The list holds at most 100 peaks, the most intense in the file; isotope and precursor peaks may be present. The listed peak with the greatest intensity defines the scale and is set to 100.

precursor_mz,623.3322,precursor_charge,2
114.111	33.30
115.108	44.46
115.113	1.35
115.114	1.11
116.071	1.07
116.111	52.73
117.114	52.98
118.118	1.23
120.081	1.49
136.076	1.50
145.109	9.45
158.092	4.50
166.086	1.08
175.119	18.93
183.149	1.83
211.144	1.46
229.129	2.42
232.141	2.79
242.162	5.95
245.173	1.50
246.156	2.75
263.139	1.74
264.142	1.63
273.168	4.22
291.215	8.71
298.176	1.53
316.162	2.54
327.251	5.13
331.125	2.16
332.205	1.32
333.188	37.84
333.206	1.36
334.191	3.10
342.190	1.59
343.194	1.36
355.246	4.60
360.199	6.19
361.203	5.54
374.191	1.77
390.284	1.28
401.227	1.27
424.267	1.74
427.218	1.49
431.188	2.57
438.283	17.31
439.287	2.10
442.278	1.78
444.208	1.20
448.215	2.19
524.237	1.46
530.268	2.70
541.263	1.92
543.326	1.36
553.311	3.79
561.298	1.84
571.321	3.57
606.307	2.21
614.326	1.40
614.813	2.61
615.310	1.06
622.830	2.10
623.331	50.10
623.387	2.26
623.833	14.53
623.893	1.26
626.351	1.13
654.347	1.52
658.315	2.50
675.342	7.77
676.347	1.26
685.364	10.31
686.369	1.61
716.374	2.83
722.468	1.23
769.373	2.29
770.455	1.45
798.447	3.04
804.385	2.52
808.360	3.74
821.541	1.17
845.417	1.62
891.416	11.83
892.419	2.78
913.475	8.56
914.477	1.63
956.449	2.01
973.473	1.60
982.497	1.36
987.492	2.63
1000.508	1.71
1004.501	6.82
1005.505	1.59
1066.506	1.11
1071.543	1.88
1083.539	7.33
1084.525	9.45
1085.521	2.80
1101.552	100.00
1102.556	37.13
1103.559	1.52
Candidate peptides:
1. (+144.10)-PISENLDSAR (confidence 99%)
Modifications: an iTRAQ 4-plex tag on the N-terminus
Elemental formula: C49[13C]3H88N15[15N]O19
Mass error: +1.3 ppm
Bonds covered: 9 of 9
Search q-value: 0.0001
Species: Mus musculus
Neutral mass: 1244.650 Da
Order not shown by the fragments: none
Annotation: y1 +R at 175.119; y2 +A at 246.156; y3 +S at 333.188; y4 +D at 448.215; y5 +L at 561.298; y6 +N at 675.342; y7 +E at 804.385; y8 +S at 891.416; y9 +I at 1004.501; b1 +(+144.10)-P at 242.162; b2 +I at 355.246; b3 +S at 442.278; b4 +E at 571.321; b5 +N at 685.364; b6 +L at 798.447; b7 +D at 913.475; b8 +S at 1000.508; b9 +A at 1071.543; y1-NH3 at 158.092; y2-NH3 at 229.129; y3-NH3 at 316.162; y4-NH3 at 431.188; y6-NH3 at 658.315; b3-H2O at 424.267; b4-H2O at 553.311; b8-H2O at 982.497; a2 at 327.251; a4 at 543.326; a6 at 770.455; p-H2O++ at 614.326; p-NH3++ at 614.813; p++ at 623.331; internal-SEN at 331.125; internal-ISEN at 444.208; intact tag at 145.109; reporter ion at 114.111; reporter ion at 115.108; reporter ion at 115.113; reporter ion at 115.114; reporter ion at 116.111; reporter ion at 117.114; reporter ion isotope at 118.118; y3 isotope at 334.191; p-NH3++ isotope at 615.310; p++ isotope at 623.833; y6 isotope at 676.347; b5 isotope at 686.369; y8 isotope at 892.419; b7 isotope at 914.477; y9 isotope at 1005.505

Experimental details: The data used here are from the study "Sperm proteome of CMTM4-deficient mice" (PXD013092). organism=Mus musculus. Recorded for this sample: material: sperm; itraq mix: Cmtm4 knockout and wild type. The protease here was trypsin. The peptides were measured on Q Exactive.